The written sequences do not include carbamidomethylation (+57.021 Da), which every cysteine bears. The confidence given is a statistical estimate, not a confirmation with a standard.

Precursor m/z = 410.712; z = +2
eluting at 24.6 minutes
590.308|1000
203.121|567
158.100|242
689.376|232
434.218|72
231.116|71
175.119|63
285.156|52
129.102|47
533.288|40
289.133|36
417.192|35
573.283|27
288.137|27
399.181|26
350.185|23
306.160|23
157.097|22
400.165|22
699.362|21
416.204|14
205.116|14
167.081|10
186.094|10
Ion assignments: {"129.102": "internal VG-CO", "157.097": "internal VG", "175.119": "y1+", "203.121": "a2+", "231.116": "b2+", "285.156": "internal GVQ", "288.137": "b3+", "289.133": "y2-NH3+", "306.160": "y2+", "417.192": "y3-NH3+", "434.218": "y3+", "533.288": "y4+", "573.283": "y5-NH3+", "590.308": "y5+", "689.376": "y6+"}
Candidate: MVGVQMR
Probability: 99%
Modifications: none
Share of listed intensity explained: 86%
Bond coverage: 6 of 6
Source protein: DENN domain-containing protein 2D (DENND2D, Q9H6A0)
Position in protein: 306-312
Species: Homo sapiens
Neutral mass: 819.409 Da

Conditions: The sample was prepared from Homo sapiens. Fragmentation used: HCD.